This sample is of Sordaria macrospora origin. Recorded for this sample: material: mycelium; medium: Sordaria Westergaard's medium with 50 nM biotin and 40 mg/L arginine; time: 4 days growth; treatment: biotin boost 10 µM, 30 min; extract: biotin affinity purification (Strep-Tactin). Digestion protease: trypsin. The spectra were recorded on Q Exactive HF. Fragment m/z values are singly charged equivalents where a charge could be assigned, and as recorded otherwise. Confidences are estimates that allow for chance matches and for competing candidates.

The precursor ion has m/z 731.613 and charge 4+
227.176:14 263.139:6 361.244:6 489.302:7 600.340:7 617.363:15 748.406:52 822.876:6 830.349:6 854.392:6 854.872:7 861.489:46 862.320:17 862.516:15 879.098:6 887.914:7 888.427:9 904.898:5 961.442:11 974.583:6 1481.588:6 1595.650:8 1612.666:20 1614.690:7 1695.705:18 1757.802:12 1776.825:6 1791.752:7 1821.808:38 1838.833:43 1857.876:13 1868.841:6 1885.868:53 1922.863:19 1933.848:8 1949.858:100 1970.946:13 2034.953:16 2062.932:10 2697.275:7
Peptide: LLYDTLQNILM[Oxidation]GYDNQIIMQQTLK with a calcium ion in place of two protons (+37.947 Da); the site is not settled, 40%; alternatively something unlisted, 60%
Ions assigned: 227.176 is b2; 361.244 is y3; 489.302 is y4; 600.340 is y5-NH3; 617.363 is y5; 748.406 is y6; 861.489 is y7; 974.583 is y8; 1757.802 is b15-CH4SO; 1821.808 is b15; 1885.868 is b16-CH4SO; 1949.858 is b16; 2034.953 is a17; 2062.932 is b17; 2697.275 is y22